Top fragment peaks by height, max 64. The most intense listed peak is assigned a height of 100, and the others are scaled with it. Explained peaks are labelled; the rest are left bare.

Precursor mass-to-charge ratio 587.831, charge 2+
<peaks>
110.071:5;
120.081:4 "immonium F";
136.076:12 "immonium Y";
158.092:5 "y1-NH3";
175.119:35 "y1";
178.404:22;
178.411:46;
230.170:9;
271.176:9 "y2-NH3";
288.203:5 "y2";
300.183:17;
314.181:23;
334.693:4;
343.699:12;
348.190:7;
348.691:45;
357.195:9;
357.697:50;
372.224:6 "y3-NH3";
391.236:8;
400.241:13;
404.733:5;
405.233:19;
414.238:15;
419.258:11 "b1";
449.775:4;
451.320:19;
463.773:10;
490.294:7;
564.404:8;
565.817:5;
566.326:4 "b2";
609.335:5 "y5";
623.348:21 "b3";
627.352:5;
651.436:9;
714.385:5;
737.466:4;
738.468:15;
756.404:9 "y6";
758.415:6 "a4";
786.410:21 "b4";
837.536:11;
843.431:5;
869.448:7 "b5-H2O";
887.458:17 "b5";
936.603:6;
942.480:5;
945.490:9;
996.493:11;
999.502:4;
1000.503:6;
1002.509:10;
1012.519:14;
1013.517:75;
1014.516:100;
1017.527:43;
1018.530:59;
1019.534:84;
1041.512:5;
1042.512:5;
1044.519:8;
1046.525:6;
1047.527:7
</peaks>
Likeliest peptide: [TMTpro]-NFGYTLR
Conf.: almost certain, 99%
Could also be: n/a
PTMs: a TMTpro tag on the N-terminus | Theoretical neutral mass: 1173.6467 Da | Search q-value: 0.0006 | Protein's organism: Homo sapiens | Neutral mass: 1173.647 Da

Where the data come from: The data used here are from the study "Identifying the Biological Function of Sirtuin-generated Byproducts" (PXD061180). Species sampled: Homo sapiens. Conditions of this sample: strain: HCT116; material: cell lysate; extract: soluble fraction after 48-58 °C heat gradient; multiplexed treatments: water control, O-acetyl-ADP-ribose, ADP-ribose, nicotinamide, NAD, AMP (1 mM each). Peptides were produced with trypsin as the protease. MS2 spectra: HCD, acquired on Orbitrap Fusion Lumos.